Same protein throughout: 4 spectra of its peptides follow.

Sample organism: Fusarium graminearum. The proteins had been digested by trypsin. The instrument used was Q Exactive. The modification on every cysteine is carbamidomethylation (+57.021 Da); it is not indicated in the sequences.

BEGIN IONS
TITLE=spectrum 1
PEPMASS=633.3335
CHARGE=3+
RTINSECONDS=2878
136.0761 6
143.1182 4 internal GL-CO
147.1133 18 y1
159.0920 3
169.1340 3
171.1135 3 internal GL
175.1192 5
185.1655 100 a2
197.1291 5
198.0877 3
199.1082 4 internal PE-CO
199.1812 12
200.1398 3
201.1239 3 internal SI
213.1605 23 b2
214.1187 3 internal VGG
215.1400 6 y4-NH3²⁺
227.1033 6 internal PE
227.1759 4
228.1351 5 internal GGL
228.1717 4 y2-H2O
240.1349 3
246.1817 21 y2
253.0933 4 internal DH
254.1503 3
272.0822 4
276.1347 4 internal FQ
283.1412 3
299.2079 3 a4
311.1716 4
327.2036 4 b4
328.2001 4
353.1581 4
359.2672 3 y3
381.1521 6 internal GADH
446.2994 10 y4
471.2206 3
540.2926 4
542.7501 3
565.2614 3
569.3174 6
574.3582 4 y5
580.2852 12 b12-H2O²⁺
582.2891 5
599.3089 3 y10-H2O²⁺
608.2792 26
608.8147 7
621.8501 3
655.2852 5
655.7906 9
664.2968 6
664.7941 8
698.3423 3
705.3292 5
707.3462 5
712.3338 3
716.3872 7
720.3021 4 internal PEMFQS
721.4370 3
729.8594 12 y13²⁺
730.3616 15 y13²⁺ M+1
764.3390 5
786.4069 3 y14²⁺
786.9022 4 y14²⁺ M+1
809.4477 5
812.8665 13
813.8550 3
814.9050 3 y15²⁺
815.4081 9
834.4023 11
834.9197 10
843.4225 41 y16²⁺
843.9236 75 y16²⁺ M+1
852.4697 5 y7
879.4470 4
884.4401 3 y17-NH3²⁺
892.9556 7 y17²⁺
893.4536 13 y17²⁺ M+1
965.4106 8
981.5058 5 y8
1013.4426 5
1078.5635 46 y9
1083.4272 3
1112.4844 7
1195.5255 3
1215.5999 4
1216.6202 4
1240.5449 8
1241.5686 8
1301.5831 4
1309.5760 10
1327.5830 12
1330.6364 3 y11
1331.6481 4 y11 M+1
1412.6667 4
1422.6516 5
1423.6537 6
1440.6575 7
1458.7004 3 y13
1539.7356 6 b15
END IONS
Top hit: LVGGLGADHPEMFQSIVK
Match probability: 0.99

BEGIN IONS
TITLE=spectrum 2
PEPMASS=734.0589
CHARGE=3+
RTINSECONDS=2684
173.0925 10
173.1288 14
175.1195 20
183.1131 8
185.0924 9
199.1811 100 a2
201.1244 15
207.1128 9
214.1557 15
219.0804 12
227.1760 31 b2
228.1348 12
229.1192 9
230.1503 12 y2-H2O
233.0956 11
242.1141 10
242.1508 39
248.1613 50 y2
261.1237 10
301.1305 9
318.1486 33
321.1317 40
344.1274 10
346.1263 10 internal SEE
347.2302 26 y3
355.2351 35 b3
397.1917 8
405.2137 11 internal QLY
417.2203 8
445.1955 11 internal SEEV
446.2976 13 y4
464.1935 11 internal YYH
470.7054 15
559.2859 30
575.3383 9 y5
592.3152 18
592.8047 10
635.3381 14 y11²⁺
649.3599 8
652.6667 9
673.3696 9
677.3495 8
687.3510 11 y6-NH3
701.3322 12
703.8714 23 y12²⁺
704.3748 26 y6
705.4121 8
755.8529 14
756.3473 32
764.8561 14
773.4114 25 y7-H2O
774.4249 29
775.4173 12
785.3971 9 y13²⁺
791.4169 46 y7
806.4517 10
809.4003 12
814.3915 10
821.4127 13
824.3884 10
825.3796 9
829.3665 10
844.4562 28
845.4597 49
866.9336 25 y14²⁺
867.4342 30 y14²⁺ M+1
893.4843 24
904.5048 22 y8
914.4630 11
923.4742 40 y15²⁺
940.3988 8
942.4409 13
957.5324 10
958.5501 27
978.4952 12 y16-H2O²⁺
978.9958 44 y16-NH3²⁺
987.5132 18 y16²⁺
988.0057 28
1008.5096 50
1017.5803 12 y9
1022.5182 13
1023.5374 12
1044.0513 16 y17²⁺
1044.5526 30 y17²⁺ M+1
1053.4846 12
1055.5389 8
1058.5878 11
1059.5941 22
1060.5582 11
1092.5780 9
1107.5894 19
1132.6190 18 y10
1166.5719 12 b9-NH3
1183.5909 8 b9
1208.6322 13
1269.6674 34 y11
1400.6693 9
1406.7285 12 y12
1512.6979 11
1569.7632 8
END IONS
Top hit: ILQLYYHHDLISEEVVTK
Match probability: 0.99
Probable second peptide in the scan: EMTVDSTLQFAAR/2 at m/z 734.86, with 175.12: y1, 806.45: y7, 893.48: y8, 1008.51: y9, 1208.63: y11

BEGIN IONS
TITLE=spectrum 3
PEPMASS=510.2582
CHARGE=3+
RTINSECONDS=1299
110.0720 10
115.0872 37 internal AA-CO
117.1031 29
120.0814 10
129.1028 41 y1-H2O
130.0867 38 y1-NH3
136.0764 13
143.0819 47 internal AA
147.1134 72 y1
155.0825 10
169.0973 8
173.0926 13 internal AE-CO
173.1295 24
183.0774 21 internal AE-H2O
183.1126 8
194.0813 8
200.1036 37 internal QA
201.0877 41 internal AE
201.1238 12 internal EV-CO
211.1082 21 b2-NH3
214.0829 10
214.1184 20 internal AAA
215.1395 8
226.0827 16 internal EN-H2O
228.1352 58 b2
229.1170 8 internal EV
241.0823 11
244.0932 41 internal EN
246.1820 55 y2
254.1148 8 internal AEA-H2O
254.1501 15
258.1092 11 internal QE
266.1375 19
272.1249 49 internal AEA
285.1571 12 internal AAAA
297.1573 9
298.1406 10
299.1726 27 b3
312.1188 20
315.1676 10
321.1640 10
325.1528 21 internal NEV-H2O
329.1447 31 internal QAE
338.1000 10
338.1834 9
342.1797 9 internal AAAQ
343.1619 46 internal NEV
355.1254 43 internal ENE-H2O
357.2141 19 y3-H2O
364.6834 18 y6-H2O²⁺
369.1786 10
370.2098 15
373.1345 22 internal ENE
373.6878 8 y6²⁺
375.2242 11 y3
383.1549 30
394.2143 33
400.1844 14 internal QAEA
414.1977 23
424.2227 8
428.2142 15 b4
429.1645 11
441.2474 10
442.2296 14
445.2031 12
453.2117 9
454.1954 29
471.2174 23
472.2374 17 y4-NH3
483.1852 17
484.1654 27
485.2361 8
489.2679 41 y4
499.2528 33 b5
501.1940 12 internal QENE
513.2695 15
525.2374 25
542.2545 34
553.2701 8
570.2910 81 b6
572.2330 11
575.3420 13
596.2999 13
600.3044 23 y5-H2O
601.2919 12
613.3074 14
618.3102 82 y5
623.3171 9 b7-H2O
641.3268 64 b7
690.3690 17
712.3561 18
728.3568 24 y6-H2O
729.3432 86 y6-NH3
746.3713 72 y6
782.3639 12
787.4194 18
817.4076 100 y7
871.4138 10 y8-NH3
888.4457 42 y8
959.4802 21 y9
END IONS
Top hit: VQAEAAAAAQENEVK
Match probability: 0.99

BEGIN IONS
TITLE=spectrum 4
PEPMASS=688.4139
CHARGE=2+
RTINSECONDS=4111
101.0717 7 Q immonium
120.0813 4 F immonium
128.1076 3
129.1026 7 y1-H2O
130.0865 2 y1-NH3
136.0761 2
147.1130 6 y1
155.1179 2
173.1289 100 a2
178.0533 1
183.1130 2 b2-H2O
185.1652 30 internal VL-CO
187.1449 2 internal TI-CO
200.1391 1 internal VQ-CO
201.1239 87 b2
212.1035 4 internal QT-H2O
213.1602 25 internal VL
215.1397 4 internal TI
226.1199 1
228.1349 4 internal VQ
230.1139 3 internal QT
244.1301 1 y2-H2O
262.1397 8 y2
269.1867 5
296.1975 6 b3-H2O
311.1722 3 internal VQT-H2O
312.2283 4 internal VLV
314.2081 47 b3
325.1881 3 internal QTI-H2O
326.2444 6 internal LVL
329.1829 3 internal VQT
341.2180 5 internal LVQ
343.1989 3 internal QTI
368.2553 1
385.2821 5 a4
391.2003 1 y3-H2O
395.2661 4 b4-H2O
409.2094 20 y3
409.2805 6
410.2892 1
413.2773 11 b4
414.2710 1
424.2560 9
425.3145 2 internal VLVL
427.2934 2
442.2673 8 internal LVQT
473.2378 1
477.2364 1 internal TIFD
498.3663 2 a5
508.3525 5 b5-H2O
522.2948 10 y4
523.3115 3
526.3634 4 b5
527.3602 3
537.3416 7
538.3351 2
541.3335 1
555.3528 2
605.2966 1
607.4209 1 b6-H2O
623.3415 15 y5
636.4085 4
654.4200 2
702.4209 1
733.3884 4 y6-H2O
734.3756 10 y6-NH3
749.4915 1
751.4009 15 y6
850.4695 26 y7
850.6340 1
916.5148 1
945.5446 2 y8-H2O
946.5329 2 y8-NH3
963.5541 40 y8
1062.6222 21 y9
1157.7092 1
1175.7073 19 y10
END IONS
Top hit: TVLVLVQTIFDK
Match probability: 0.99

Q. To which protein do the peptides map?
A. W2 domain-containing protein (FUG_LOCUS465461, A0A2H3HLK7, Gibberella zeae).

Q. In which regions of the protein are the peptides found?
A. VQAEAAAAAQENEVK (200-214), TVLVLVQTIFDK (299-310), LVGGLGADHPEMFQSIVK (343-360), ILQLYYHHDLISEEVVTK (361-378).

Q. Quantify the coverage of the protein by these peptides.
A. 63 of 420 residues; coverage 15%.